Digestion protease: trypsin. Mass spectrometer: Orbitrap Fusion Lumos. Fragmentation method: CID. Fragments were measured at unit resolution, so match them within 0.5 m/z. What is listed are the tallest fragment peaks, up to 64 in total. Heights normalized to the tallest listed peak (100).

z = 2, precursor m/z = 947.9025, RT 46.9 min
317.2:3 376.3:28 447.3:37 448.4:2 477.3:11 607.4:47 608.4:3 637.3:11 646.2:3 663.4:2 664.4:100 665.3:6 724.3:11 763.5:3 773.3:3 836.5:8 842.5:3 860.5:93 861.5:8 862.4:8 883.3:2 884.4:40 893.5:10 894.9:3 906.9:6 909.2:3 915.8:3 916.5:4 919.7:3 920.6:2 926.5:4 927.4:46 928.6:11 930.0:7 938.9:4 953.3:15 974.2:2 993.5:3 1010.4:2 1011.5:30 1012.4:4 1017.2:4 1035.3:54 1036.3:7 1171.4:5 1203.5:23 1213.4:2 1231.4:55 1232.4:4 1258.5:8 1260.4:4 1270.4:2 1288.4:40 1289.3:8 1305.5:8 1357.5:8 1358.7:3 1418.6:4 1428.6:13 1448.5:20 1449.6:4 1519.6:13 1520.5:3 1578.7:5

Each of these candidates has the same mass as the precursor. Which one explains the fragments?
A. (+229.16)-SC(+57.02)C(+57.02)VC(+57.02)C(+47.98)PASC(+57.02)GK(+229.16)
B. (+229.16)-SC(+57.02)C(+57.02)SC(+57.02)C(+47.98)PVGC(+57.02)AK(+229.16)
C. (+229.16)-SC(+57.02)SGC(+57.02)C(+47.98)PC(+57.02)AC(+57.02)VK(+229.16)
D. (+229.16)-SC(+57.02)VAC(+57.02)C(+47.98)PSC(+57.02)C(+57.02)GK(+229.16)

(+229.16)-SC(+57.02)C(+57.02)SC(+57.02)C(+47.98)PVGC(+57.02)AK(+229.16), labeled B. Matched b and y ions stand at 8 for A, 21 for B, 8 for C and 6 for D.

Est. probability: 90%
Peak annotations:
y(1): 376.3
y(2): 447.3
y(3): 607.4
y(4): 664.4
y(5): 763.5
y(6): 860.5
y(7): 1011.5
y(8): 1171.4
y(9): 1258.5
y(10): 1418.6
y(11): 1578.7
b(1): 317.2
b(2): 477.3
b(3): 637.3
b(4): 724.3
b(5): 884.4
b(6): 1035.3
b(8): 1231.4
b(9): 1288.4
b(10): 1448.5
b(11): 1519.6
y(6)-H2O: 842.5
y(7)-H2O: 993.5
b(8)-H2O: 1213.4
b(9)-H2O: 1270.4
a(8): 1203.5
a(9): 1260.4
p-H2O²⁺: 938.9
y(2) isotope: 448.4
y(3) isotope: 608.4
y(4) isotope: 665.3
y(6) isotope: 861.5
y(7) isotope: 1012.4
b(6) isotope: 1036.3
b(8) isotope: 1232.4
b(9) isotope: 1289.3
b(10) isotope: 1449.6
b(11) isotope: 1520.5